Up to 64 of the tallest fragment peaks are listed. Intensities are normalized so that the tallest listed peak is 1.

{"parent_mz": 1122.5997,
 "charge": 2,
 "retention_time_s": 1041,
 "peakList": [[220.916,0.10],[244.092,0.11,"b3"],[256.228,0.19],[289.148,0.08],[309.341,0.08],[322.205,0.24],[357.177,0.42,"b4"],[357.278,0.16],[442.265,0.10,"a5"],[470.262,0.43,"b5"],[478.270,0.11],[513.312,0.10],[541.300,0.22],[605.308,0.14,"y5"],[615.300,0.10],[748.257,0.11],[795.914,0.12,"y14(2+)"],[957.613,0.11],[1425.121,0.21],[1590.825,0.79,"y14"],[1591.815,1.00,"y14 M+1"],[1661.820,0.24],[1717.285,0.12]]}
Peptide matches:
- GGEILIAPSDAFLELISHYAK | 0.90
PTMs: none
Monoisotopic mass: 2243.1838 Da
Mass error: +0.5 ppm
Cleavages seen: 5 of 20
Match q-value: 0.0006
Protein: Probable dihydroorotase-like protein (pyrC', O25045)
Species: Helicobacter pylori
Stretches of unproven order: G1-E3, I6-A7, P8-I16, S17-K21

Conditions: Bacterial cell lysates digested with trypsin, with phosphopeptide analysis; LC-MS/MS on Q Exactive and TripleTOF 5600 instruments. Experimental condition: organism: Helicobacter pylori. Digestion: trypsin.